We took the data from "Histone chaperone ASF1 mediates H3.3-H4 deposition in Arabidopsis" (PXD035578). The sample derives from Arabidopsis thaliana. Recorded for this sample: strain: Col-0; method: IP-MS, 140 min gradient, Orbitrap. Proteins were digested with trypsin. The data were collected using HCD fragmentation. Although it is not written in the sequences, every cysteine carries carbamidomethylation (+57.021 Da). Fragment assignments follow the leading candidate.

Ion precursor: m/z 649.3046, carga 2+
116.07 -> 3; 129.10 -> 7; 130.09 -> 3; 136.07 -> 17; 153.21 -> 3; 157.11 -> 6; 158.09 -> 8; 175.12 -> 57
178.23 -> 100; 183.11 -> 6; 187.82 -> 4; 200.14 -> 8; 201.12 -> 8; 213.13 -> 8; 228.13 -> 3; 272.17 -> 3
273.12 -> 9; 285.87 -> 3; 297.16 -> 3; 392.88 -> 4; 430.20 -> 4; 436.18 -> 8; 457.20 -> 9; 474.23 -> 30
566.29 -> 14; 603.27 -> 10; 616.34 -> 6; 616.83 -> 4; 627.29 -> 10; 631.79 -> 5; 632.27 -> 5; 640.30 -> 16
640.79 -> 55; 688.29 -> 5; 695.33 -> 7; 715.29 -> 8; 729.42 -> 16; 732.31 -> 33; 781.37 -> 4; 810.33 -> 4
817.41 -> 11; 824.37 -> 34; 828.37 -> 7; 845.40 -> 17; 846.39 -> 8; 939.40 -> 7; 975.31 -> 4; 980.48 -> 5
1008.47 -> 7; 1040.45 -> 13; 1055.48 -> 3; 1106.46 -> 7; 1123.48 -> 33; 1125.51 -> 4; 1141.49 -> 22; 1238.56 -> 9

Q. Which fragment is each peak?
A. [(175.12, "y1"), (566.29, "y4"), (695.33, "y5"), (824.37, "y6"), (939.40, "y7"), (1040.45, "y8"), (1141.49, "y9"), (474.23, "b4"), (603.27, "b5"), (732.31, "b6"), (845.40, "b7"), (1123.48, "b9"), (157.11, "y1-H2O"), (158.09, "y1-NH3"), (273.12, "y2-NH3"), (436.18, "y3-NH3"), (457.20, "b4-NH3"), (715.29, "b6-NH3"), (828.37, "b7-NH3"), (1106.46, "b9-NH3"), (817.41, "a7"), (640.30, "parent-H2O^2"), (640.79, "parent-NH3^2"), (136.07, "imm Y")]

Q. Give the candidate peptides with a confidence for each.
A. RTTDEEIYDR - 99%

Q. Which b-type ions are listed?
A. b4, b5, b6, b7 and b9.

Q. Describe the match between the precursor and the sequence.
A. The calculated value is m/z 649.3046, and the resulting error is 0.0 ppm.

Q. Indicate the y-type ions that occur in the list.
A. y1, y4, y5, y6, y7, y8 and y9.

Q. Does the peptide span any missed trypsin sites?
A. Count: 1. Location: after R1.